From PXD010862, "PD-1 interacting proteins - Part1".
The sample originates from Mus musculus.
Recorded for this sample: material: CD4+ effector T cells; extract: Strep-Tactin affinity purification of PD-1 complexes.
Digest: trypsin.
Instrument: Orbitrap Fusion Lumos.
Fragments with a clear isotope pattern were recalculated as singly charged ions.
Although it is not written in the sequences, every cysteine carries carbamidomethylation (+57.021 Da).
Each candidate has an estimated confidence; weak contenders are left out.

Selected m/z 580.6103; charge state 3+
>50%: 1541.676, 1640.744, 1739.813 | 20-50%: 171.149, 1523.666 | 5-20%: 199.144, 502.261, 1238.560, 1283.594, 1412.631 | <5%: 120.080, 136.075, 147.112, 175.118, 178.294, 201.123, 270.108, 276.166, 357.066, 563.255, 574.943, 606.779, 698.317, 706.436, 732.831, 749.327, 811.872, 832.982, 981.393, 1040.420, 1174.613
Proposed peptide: VVEEAPSIFLDPETR with a calcium ion in place of two protons (+37.947 Da) (unlocalised)
Est. probability: 0.90
Protein match: Propionyl-CoA carboxylase alpha chain, mitochondrial (Pcca, Q91ZA3) | Organism: Mus musculus | Observed mass: 1738.809 Da
Identified fragments: 120.080 = immonium F; 171.149 = a2; 175.118 = y1; 199.144 = b2; 201.123 = int SI; 276.166 = y2; 502.261 = y4; 606.779 = y10++; 811.872 = y14-H2O++; 1238.560 = b11; 1283.594 = y11; 1412.631 = y12; 1523.666 = y13-H2O; 1541.676 = y13; 1640.744 = y14; 1739.813 = parent